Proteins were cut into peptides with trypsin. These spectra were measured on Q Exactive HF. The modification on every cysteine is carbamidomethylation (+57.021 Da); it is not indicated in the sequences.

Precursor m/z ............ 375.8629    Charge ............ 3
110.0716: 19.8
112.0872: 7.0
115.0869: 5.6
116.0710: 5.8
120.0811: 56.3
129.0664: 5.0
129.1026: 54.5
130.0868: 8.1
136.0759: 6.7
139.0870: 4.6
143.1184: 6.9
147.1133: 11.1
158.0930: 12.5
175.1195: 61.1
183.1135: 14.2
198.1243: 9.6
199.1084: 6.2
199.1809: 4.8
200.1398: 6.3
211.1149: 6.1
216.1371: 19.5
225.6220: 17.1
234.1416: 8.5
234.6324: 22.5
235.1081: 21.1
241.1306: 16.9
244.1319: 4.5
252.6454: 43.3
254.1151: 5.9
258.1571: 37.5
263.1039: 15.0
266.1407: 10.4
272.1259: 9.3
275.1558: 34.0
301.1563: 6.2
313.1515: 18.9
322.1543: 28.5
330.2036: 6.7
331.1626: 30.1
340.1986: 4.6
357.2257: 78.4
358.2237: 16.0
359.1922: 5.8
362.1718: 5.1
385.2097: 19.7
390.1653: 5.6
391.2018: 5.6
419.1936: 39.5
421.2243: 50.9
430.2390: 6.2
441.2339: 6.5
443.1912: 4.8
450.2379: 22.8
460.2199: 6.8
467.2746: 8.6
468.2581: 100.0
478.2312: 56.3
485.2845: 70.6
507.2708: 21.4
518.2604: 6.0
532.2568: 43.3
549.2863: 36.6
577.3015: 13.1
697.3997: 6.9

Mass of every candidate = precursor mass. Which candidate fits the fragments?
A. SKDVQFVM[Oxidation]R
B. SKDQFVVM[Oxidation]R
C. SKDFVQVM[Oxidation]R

C. b and y ions that find a matching peak: 6 for A, 6 for B and 9 for C.

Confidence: 0.99
Annotated peaks: 357.2257 = y3-CH4SO | 485.2845 = y4-CH4SO | 175.1195 = y1 | 120.0811 = imm. F | 478.2312 = b4 | 421.2243 = y3 | 532.2568 = y4-NH3 | 258.1571 = y2-CH4SO | 549.2863 = y4 | 331.1626 = b3 | 322.1543 = y2 | 450.2379 = a4 | 216.1371 = b2 | 313.1515 = b3-H2O | 577.3015 = b5 | 158.0930 = y1-NH3 | 198.1243 = b2-H2O | 112.0872 = imm. R-NH3 | 460.2199 = b4-H2O | 199.1084 = b2-NH3 | 211.1149 = y3²⁺ | 391.2018 = int KDF | 362.1718 = int DFV